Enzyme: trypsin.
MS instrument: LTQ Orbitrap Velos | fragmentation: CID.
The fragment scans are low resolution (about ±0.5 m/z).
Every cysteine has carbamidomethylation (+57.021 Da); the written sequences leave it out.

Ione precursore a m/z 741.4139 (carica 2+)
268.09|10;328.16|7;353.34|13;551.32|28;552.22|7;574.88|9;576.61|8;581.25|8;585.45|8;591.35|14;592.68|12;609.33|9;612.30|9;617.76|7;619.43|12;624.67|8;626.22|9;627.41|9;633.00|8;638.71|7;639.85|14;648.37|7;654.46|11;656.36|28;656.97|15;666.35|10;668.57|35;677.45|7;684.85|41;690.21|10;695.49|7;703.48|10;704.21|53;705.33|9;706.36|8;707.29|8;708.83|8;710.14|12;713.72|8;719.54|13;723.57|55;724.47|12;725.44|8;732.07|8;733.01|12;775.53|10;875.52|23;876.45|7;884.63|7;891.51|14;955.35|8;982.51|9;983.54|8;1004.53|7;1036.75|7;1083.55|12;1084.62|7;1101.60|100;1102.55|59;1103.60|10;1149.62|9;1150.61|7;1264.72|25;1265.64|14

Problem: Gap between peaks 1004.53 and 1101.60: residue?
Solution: A gap of 97.07 fits proline (P), residue mass 97.05.

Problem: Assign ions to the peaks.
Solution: 268.09: b3; 353.34: a4; 551.32: y9^2; 591.35: y5; 633.00: b11^2; 656.36: y11^2; 668.57: b12^2; 684.85: y12^2; 875.52: y7; 876.45: y7 isotope; 891.51: b8; 1004.53: y8; 1083.55: y9-H2O; 1101.60: y9; 1102.55: y9 isotope; 1264.72: b11; 1265.64: b11 isotope

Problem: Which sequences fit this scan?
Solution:
1. LGPLPEQRPFEAK	confident

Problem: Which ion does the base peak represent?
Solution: Peak at m/z 1101.60, assigned y9: the last 9 residues (PEQRPFEAK), charge 1+.

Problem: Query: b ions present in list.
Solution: b3, b8, b11 and b12.

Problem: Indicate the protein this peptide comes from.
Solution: AsmA family protein (MXAN_0182, Q1DFV8), residues 626 to 638.

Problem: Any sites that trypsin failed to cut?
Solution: No missed sites.